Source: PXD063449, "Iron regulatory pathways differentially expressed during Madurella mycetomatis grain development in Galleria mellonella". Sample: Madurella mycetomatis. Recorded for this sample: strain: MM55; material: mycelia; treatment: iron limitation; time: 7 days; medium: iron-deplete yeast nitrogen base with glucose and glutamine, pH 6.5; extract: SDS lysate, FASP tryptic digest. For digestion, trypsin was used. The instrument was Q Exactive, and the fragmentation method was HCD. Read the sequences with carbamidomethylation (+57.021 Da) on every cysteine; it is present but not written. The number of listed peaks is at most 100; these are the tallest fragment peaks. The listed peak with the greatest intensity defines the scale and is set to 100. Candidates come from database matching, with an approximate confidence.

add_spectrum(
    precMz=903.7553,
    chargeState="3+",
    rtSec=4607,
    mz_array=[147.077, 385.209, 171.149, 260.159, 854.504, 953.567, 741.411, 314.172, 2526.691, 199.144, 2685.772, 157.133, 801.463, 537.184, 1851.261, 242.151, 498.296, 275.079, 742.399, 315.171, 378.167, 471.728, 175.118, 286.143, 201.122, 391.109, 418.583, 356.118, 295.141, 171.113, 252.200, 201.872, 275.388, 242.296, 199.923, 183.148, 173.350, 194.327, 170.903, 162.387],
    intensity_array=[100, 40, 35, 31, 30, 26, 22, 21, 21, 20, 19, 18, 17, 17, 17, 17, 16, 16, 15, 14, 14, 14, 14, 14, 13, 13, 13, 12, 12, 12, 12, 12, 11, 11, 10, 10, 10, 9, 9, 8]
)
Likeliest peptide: VVDAIKDLVQDCNFDCNDSGIALQ
Probability: 0.90
Mods: only the fixed ones
Calculated mass: 2708.2422 Da
Share of listed intensity explained: 52%
Backbone bonds with an ion: 9 of 23
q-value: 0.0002
Source protein: DNA sliding clamp PCNA (MMYC01_204287, A0A175W3Y5)
Position in protein: 15-38
Taxon: Madurella mycetomatis
Order not fixed by the main ion series: K6-D7, Q10-A22
Assignments:
- y1, 147.077
- int GI, 171.113
- a2, 171.149
- b2, 199.144
- y2-H2O, 242.151
- y2, 260.159
- int CN, 275.079
- b3, 314.172
- b4, 385.209
- b5, 498.296
- b7, 741.411
- b8, 854.504
- b9, 953.567